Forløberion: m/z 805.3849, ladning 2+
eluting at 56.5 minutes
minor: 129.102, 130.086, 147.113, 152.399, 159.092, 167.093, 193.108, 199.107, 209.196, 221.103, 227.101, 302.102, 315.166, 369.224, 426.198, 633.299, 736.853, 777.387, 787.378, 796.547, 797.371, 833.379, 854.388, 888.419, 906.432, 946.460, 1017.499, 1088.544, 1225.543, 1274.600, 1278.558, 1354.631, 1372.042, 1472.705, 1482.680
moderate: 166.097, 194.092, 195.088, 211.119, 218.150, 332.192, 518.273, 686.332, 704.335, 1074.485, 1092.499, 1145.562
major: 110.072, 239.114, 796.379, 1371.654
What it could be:
* HTPEGAALEADWNAK (99%)
Mods: none
Bonds covered: 14 of 14
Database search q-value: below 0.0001
Precursor neutral mass: 1608.755 Da
Residues the ladder does not order: none
Ion assignments: 110.072 is H immonium; 129.102 is y1-H2O; 130.086 is y1-NH3; 147.113 is y1; 159.092 is W immonium; 199.107 is int(TP); 211.119 is a2; 218.150 is y2; 221.103 is b2-H2O; 227.101 is int(PE); 239.114 is b2; 315.166 is y3-NH3; 332.192 is y3; 426.198 is int(PEGAA); 518.273 is y4; 633.299 is y5; 686.332 is y13(2+); 704.335 is y6; 736.853 is y14(2+); 777.387 is b8; 796.379 is precursor-H2O(2+); 833.379 is y7; 888.419 is b9-H2O; 906.432 is b9; 946.460 is y8; 1017.499 is y9; 1074.485 is b11-H2O; 1088.544 is y10; 1092.499 is b11; 1145.562 is y11; 1274.600 is y12; 1354.631 is y13-NH3; 1371.654 is y13; 1472.705 is y14

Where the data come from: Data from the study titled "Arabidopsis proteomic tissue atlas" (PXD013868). Sample source (organism): Arabidopsis thaliana. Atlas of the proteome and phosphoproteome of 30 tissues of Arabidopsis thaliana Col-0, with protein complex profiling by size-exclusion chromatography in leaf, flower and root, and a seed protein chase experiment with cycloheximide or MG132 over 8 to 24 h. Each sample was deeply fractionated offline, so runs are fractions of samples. Conditions of this sample: strain: Columbia-0; genotype: wild type. The peptides come from proteins digested with trypsin. Instrument and fragmentation method: Q Exactive HF, HCD.